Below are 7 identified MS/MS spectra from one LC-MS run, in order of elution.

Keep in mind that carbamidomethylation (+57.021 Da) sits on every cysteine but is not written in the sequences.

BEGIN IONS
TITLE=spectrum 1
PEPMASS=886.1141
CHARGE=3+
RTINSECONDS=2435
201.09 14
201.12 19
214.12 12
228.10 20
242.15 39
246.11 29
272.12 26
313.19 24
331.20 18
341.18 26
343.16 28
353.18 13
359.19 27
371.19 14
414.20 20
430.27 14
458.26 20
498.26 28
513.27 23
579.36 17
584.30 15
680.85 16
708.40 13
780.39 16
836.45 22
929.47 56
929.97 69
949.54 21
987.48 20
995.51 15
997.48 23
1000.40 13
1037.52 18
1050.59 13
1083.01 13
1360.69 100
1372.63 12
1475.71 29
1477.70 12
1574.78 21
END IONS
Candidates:
#1 AVAAEAAVDPSVVDPDAVDRENVFAK selected as M+1 (90%)
Intensity explained: 55% | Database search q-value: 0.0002 | Observed mass: 2655.320 Da (M+1 peak)
Fragment matches:
| m/z | ion |
|---|---|
| 1360.69 | y12 |
| 929.97 | y17^2+ 13C |
| 929.47 | y17^2+ |
| 242.15 | b3 |
| 1475.71 | y13 |
| 343.16 | ENV internal |
| 498.26 | PSVVD internal |
| 272.12 | AAE internal |
| 313.19 | b4 |
| 513.27 | b6 |
| 1574.78 | y14 |
| 201.12 | y2-NH3 |
| 780.39 | b9-H2O |
| 680.85 | y12^2+ |
| 584.30 | b7 |
| 371.19 | VAAE internal |

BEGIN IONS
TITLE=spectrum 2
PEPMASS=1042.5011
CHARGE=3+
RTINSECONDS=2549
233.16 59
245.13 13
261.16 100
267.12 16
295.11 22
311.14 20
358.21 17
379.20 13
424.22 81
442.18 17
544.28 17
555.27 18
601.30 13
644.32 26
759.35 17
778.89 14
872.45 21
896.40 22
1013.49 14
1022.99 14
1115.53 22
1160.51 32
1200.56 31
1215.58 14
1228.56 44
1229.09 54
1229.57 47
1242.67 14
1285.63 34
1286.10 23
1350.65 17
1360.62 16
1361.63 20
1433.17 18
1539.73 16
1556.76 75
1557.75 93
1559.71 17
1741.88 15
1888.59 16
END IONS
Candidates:
#1 LFYMLGGLADEGDGKPVTVTYHDSCHLK selected as M+2 (90%)
Intensity explained: 63% | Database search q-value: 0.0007 | Observed mass: 3124.481 Da (M+2 peak)
Fragment matches:
| m/z | ion |
|---|---|
| 261.16 | b2 |
| 1557.75 | y13 13C |
| 424.22 | b3 |
| 1556.76 | y13 |
| 233.16 | a2 |
| 1228.56 | y23^2+ |
| 1160.51 | y9 |
| 644.32 | y5 |
| 896.40 | y7 |
| 295.11 | YM internal |
| 311.14 | FY internal |
| 555.27 | b4 |
| 1350.65 | y25^2+ |
| 759.35 | y6 |
| 442.18 | FYM internal |
| 1360.62 | y11 |
| 267.12 | YM-CO internal |
| 1539.73 | y13-NH3 |
| 1741.88 | y15 |
| 778.89 | y13^2+ |

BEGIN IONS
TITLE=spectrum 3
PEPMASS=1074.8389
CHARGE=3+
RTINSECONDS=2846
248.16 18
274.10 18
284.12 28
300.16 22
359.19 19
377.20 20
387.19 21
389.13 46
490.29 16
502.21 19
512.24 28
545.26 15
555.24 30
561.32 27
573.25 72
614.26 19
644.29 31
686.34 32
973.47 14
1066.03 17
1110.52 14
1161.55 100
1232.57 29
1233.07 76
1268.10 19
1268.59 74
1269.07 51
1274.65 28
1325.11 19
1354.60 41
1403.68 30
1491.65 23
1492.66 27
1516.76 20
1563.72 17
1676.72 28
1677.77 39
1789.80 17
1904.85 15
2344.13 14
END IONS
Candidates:
#1 ALSDADIAPDAIDYINAHGTSTSMNDAIETK selected as M+2 (85%)
Intensity explained: 63% | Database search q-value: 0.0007 | Observed mass: 3221.495 Da (M+2 peak)
Fragment matches:
| m/z | ion |
|---|---|
| 1233.07 | y23^2+ 13C |
| 1268.59 | b13 |
| 573.25 | b6 |
| 389.13 | SDAD internal |
| 1354.60 | y13 |
| 686.34 | b7 |
| 555.24 | b6-H2O |
| 1232.57 | y23^2+ |
| 512.24 | PDAID internal |
| 1676.72 | y16 |
| 284.12 | APD internal |
| 561.32 | y5 |
| 1492.66 | y14 13C |
| 1491.65 | y14 |
| 300.16 | ADI internal |
| 387.19 | b4 |
| 377.20 | y3 |
| 359.19 | y3-H2O |
| 1268.10 | y24^2+ |
| 248.16 | y2 |
| 274.10 | SDA internal |
| 1789.80 | y17 |
| 490.29 | y4 |
| 545.26 | a6 |

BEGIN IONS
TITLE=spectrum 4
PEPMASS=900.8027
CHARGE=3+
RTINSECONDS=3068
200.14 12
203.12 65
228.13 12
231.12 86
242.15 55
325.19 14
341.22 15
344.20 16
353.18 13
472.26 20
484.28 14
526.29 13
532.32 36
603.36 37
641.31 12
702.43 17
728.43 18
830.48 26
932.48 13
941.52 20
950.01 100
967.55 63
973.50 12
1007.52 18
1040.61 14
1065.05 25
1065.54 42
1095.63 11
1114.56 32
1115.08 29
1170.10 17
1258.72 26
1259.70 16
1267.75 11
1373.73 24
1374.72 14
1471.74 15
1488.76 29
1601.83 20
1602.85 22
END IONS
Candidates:
#1 MVIQVDDPSLIDDYKHQVAPIFR selected as M+1 (99%)
Intensity explained: 77% | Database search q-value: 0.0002 | Observed mass: 2699.386 Da (M+1 peak)
Fragment matches:
| m/z | ion |
|---|---|
| 950.01 | y16^2+ |
| 231.12 | b2 |
| 203.12 | a2 |
| 967.55 | y8 |
| 242.15 | IQ internal |
| 603.36 | y5 |
| 532.32 | y4 |
| 1114.56 | y19^2+ |
| 1488.76 | y12 |
| 830.48 | y7 |
| 1258.72 | y10 |
| 1065.05 | y18^2+ |
| 1373.73 | y11 |
| 1602.85 | y13 13C |
| 472.26 | b4 |
| 1601.83 | y13 |
| 1007.52 | y17^2+ |
| 702.43 | y6 |
| 344.20 | b3 |
| 341.22 | VIQ internal |
| 1471.74 | y12-NH3 |
| 484.28 | y8^2+ |
| 200.14 | QV-CO internal |
| 228.13 | QV internal |
| 641.31 | PSLIDD internal |
| 1095.63 | y9 |

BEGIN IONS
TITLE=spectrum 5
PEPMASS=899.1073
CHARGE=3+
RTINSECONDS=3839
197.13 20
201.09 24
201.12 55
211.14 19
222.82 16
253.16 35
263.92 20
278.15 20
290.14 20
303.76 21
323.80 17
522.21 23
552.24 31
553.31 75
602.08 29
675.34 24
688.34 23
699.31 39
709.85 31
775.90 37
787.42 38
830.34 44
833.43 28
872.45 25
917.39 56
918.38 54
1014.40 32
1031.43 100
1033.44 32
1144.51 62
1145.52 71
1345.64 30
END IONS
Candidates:
#1 LRPGEPPTVDSAESLLNSMFFDDR selected as M+2 (90%)
Intensity explained: 61% | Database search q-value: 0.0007 | Observed mass: 2694.300 Da (M+2 peak)
Fragment matches:
| m/z | ion |
|---|---|
| 1031.43 | y8 |
| 553.31 | b5 |
| 1145.52 | y9 13C |
| 1144.51 | y9 |
| 917.39 | y7 |
| 201.12 | TV internal |
| 830.34 | y6 |
| 699.31 | y5 |
| 253.16 | b2-NH3 |
| 1014.40 | y8-NH3 |
| 709.85 | b14-H2O^2+ |
| 552.24 | y4 |
| 201.09 | AE internal |
| 675.34 | b13^2+ |
| 290.14 | y2 |

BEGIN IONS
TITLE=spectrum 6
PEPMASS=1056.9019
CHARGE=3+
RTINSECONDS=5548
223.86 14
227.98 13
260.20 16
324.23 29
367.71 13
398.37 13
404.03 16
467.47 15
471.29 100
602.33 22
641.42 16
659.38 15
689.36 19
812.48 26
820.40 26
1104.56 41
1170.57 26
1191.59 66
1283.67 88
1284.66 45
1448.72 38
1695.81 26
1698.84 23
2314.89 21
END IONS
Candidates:
#1 IGFPVANIEDNIPLLIGSISGNIMSMPNLK selected as M+1 (90%)
Intensity explained: 68% | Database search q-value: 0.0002 | Observed mass: 3167.684 Da (M+1 peak)
Fragment matches:
| m/z | ion |
|---|---|
| 471.29 | y4 |
| 1283.67 | b12 |
| 1191.59 | y11 |
| 1104.56 | y10 |
| 1448.72 | y14 |
| 324.23 | IPL internal |
| 820.40 | y7 |
| 812.48 | b8 |
| 1170.57 | b11 |
| 602.33 | y5 |
| 689.36 | y6 |
| 260.20 | y2 |

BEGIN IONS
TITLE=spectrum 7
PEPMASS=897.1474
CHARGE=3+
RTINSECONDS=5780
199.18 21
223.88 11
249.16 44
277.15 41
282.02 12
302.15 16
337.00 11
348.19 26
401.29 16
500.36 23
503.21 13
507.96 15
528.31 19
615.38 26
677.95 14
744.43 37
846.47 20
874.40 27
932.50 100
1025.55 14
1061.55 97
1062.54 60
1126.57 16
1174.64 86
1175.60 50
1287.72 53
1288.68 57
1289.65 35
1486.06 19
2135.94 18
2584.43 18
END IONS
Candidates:
#1 YIAYYEAPFGLLLLESTEDVLLR selected as M+1 (99%)
Intensity explained: 60% | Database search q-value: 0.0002 | Observed mass: 2688.420 Da (M+1 peak)
Fragment matches:
| m/z | ion |
|---|---|
| 932.50 | y8 |
| 1061.55 | y9 |
| 1174.64 | y10 |
| 1287.72 | y11 |
| 249.16 | a2 |
| 277.15 | b2 |
| 744.43 | y6 |
| 874.40 | b7 |
| 615.38 | y5 |
| 348.19 | b3 |
| 500.36 | y4 |
| 528.31 | PFGLL internal |
| 401.29 | y3 |
| 302.15 | PFG internal |

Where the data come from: Organisms in this study: Anaerostipes caccae and Pseudoramibacter alactolyticus. Mid-exponential cell pellets lysed by bead beating in deoxycholate/B-PER, TCA precipitation, reduction/alkylation, trypsin digestion, C18 tip cleanup; label-free nanoLC-MS/MS on Q Exactive, C18, positive mode, Top10 DDA. The sample: material: cells; time: mid-exponential phase. The proteins underwent trypsin digestion. Measured on Q Exactive (HCD).